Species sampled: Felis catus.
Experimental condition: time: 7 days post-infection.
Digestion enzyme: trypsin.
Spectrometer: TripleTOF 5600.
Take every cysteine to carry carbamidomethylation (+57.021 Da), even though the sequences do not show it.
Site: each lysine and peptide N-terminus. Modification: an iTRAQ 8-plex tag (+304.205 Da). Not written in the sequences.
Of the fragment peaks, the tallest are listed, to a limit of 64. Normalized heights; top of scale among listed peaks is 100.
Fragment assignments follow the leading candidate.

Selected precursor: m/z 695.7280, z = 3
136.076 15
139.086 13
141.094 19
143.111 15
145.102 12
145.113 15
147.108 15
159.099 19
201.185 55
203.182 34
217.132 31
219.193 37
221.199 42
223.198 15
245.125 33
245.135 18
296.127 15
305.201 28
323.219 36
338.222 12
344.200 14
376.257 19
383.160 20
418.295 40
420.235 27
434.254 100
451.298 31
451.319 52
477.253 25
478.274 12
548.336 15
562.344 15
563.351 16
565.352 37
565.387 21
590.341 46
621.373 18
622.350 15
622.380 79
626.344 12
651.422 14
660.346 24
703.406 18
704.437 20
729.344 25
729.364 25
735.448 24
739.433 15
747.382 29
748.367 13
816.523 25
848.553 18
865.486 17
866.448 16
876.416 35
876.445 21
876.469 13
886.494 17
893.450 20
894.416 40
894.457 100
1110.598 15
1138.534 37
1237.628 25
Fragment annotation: b1 at 434.254 | b5 at 894.457 | y3 at 622.380 | y1 at 451.319 | y2 at 565.352 | b4 at 747.382 | b8 at 1237.628 | b4-H2O at 729.364 | b3 at 660.346 | b5-H2O at 876.445 | y5 at 848.553 | a5 at 866.448 | y2-NH3 at 548.336
Candidate sequences:
- EPESFPFVILGNK (0.99)
Chemical formula: C84[13C]14H153N21[15N]2O26 | Intensity explained: 32% | Cleavages seen: 8 of 12 | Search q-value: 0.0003 | Protein: small monomeric GTPase (RAB9A, A0ABI7VY79) | Position in protein: 181-193 | Neutral mass: 2084.162 Da